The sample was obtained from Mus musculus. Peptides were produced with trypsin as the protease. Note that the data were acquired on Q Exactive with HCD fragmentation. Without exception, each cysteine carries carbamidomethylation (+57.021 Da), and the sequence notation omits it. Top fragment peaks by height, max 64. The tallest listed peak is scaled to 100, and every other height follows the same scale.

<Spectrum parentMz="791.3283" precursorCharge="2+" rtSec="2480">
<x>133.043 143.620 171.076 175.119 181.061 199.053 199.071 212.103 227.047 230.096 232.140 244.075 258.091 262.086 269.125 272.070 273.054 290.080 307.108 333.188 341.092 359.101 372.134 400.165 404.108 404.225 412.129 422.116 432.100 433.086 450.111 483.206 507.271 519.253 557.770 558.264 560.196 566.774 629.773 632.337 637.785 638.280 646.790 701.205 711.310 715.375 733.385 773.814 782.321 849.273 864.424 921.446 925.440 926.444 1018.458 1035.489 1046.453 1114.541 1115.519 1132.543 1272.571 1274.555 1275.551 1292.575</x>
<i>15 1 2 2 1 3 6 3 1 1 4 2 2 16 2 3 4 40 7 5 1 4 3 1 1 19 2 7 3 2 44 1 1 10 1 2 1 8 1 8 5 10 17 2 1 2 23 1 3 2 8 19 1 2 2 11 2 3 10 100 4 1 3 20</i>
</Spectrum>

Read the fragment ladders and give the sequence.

The precursor m/z of 791.3283 at charge 2+ translates to a neutral mass of 1580.642 Da.

From the C-terminus, the y series, with water plus one proton (19.018) as its origin:
y1 175.119: +156.101 = R
y2 232.140: +57.021 = G
y3 333.188: +101.048 = T
y4 404.225: +71.037 = A
y5 519.253: +115.028 = D
y6 632.337: +113.084 = L/I
y7 733.385: +101.048 = T
y8 864.424: +131.039 = M
y9 921.446: +57.022 = G
y10 1035.489: +114.043 = N
y11 1132.543: +97.054 = P
y12 1292.575: +160.032 = C(+57.02)
Subtracting the last y ion from MH+: 289.07 = a gap that fits C(+57.02) + E (order open)

b ladder, starting at 1.007 for a proton, read from the N-terminus:
b2 290.080: +289.073 = a gap that fits C(+57.02) + E (order open)
b3 450.111: +160.031 = C(+57.02)
b? 849.273: +399.162 = residues left unassigned

What the steps support is <289.073>CPNGMTLDATGR; they leave the rest open. Read L as L or I.

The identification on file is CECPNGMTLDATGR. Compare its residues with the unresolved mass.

289.073 Da is C(cam)E, whose residues add up to 289.073.
Calculated mass 1580.638 Da; observed 1580.642 Da.

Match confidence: 99%
Peak assignments: y11 at 1132.543; b3 at 450.111; b2 at 290.080; y7 at 733.385; y12 at 1292.575; y9 at 921.446; y4 at 404.225; y12(2+) at 646.790; a2 at 262.086; a1 at 133.043; y10 at 1035.489; y12-17(2+) at 638.280; y11-17 at 1115.519; y5 at 519.253; y6 at 632.337; y8 at 864.424; y11(2+) at 566.774; a3 at 422.116; y12-18(2+) at 637.785; y3 at 333.188; y2 at 232.140; b3-18 at 432.100; b2-18 at 272.070; y12-17 at 1275.551; int(PN) at 212.103; y11-18 at 1114.541; precursor-18(2+) at 782.321; int(CPN) at 372.134; y10-17 at 1018.458; int(PNG) at 269.125; b6-17 at 701.205; y1 at 175.119; y11-17(2+) at 558.264; y7-18 at 715.375; b7 at 849.273; int(CP) at 258.091; int(PNGM) at 400.165; y11-18(2+) at 557.770; y12-18 at 1274.555; y13(2+) at 711.310; int(CP-28) at 230.096